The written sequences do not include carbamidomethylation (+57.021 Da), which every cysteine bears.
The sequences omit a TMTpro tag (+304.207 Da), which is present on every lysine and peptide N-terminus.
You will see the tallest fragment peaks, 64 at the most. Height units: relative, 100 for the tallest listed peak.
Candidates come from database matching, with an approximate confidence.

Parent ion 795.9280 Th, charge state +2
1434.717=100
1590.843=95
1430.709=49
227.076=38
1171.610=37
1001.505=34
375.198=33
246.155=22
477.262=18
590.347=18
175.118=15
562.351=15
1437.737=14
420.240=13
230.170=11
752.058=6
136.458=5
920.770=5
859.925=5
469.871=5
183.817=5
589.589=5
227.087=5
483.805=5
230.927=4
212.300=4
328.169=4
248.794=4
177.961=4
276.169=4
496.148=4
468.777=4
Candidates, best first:
* DGIPVMLADEAR, probability 0.99
PTMs: only the fixed ones
Molecular formula: C62[13C]7H116N16[15N]2O22S
Intensity explained: 51%
Bonds covered: 6 of 11
Order not shown by the fragments: P4-D9
Interpreted peaks: {"175.118": "y1+", "246.155": "y2+", "328.169": "int(PVM)", "375.198": "y3+", "420.240": "b1+", "477.262": "b2+", "562.351": "a3+", "590.347": "b3+", "1001.505": "y9+", "1171.610": "y11+", "1590.843": "prec+"}

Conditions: Protease: trypsin. Spectra were acquired on Orbitrap Exploris 480. These are deconvoluted peaks, so an ion of higher charge, the precursor included, can appear at its 1+ m/z.